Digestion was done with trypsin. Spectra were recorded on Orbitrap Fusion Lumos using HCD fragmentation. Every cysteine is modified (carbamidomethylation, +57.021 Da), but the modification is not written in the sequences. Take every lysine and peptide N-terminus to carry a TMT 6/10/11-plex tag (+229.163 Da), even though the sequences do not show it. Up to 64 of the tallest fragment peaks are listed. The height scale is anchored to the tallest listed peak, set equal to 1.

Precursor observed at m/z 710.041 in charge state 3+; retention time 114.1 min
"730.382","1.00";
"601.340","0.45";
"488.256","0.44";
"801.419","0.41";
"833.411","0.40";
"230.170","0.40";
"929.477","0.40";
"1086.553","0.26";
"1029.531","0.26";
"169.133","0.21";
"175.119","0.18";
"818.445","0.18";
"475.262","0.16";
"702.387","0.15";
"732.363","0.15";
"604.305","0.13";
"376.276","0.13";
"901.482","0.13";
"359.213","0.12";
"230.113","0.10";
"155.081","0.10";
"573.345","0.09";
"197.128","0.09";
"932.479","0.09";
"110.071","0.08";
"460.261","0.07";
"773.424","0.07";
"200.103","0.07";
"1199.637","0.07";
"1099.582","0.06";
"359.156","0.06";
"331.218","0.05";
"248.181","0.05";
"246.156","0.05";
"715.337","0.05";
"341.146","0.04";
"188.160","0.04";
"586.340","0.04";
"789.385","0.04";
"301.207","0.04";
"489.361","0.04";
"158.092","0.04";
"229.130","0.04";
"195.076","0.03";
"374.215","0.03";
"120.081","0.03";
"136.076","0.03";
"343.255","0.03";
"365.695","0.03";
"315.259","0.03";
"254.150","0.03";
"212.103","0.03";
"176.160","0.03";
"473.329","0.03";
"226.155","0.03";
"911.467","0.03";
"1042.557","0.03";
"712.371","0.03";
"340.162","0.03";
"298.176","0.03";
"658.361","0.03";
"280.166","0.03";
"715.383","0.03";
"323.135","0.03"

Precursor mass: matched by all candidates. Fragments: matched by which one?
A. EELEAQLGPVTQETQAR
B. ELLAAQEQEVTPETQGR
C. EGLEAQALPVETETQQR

A (EELEAQLGPVTQETQAR). Ion types: b and y; matched: 19 for A, 2 for B and 3 for C.

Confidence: 99%
Marked peaks: GP internal (155.081) | y(1)-NH3 (158.092) | PV-CO internal (169.133) | y(1) (175.119) | PV internal (197.128) | AQ internal (200.103) | TQ-H2O internal (212.103) | y(2)-NH3 (229.130) | TQ internal (230.113) | cleaved tag (230.170) | y(2) (246.156) | GPV internal (254.150) | PVT-H2O internal (280.166) | PVT internal (298.176) | a(1) (331.218) | TQE-H2O internal (341.146) | TQE internal (359.156) | b(1) (359.213) | y(3) (374.215) | a(2) (460.261) | y(4) (475.262) | b(2) (488.256) | a(3) (573.345) | b(3) (601.340) | y(5) (604.305) | a(4) (702.387) | b(4)-H2O (712.371) | y(6)-NH3 (715.337) | b(4) (730.382) | y(6) (732.363) | a(5) (773.424) | b(5) (801.419) | y(7) (833.411) | a(6) (901.482) | b(6)-H2O (911.467) | b(6) (929.477) | y(8) (932.479) | y(9) (1029.531) | b(7) (1042.557) | y(10) (1086.553) | b(8) (1099.582) | y(11) (1199.637)